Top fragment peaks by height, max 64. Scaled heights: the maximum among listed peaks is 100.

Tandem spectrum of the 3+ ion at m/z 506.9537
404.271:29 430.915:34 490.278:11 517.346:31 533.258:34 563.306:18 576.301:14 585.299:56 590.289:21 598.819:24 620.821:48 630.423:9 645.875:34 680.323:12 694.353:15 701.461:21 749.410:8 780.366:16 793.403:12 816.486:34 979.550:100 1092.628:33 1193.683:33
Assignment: LDPTIYDALIKEK
Probability correct: 99%
Share of listed intensity explained: 51%; Backbone bonds with an ion: 7 of 12; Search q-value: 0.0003
Ion assignments:
404.271 29 ?
430.915 34 y(11)^3+
490.278 11 y(8)^2+
517.346 31 ?
533.258 34 ?
563.306 18 ?
576.301 14 ?
585.299 56 ?
590.289 21 int PTIYD
598.819 24 ?
620.821 48 ?
630.423 9 y(5)
645.875 34 y(11)^2+
680.323 12 ?
694.353 15 ?
701.461 21 y(6)
749.410 8 ?
780.366 16 ?
793.403 12 ?
816.486 34 y(7)
979.550 100 y(8)
1092.628 33 y(9)
1193.683 33 y(10)

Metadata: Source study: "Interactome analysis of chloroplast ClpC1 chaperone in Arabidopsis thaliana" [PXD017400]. Sampled organism(s): Arabidopsis thaliana. The sample: material: rosette leaf, StrepTactin affinity eluate. The proteins underwent trypsin digestion. Instrument = Q Exactive.